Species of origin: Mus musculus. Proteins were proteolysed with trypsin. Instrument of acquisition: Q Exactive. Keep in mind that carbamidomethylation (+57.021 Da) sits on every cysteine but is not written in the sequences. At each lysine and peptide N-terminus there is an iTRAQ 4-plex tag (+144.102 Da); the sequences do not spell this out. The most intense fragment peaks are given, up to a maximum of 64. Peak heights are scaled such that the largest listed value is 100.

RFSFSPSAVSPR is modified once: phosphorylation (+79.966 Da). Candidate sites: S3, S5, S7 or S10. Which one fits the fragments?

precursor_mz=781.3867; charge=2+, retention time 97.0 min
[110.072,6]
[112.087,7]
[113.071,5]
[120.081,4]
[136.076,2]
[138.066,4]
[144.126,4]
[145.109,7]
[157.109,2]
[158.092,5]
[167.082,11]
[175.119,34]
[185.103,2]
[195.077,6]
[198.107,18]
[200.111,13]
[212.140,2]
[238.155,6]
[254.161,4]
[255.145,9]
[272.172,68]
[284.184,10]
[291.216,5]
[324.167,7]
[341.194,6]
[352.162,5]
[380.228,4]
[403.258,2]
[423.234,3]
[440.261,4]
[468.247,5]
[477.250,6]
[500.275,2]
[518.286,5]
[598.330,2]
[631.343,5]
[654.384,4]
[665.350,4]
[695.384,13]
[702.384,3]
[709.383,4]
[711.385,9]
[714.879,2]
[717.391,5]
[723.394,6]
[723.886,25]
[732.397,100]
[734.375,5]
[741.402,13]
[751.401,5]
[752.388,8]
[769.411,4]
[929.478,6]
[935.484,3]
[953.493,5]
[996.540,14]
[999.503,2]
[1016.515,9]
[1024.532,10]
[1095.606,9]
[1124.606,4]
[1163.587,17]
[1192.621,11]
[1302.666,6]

Modification at S10 explains b7^2+ at 477.250, b7 at 953.493 and b8 at 1024.532; modification at S7 does not. Take b7^2+ at 477.250, b7 at 953.493 and b8 at 1024.532: this evidence fits S10 and not S5. Evidence: b7^2+ at 477.250, b7 at 953.493 and b8 at 1024.532. Fits S10. Does not fit S3. Assigned site S10: RFSFSPSAVS[Phospho]PR.

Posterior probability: 99%
Fragment matches: 112.087 (imm. R-17), 120.081 (imm. F), 145.109 (intact tag), 157.109 (y1-18), 158.092 (y1-17), 175.119 (y1), 254.161 (y2-18), 255.145 (y2-17), 272.172 (y2), 341.194 (y3-98), 440.261 (y4-98), 468.247 (b7-18^2+), 477.250 (b7^2+), 518.286 (b3-17), 598.330 (y6-98), 665.350 (b4-17), 695.384 (y7-98), 732.397 (precursor-98^2+), 751.401 (b5-18), 752.388 (b5-17), 769.411 (b5), 929.478 (y9-98), 935.484 (b7-18), 953.493 (b7), 996.540 (a8), 1016.515 (y10-98), 1024.532 (b8), 1163.587 (y11-98), 1192.621 (b10-98)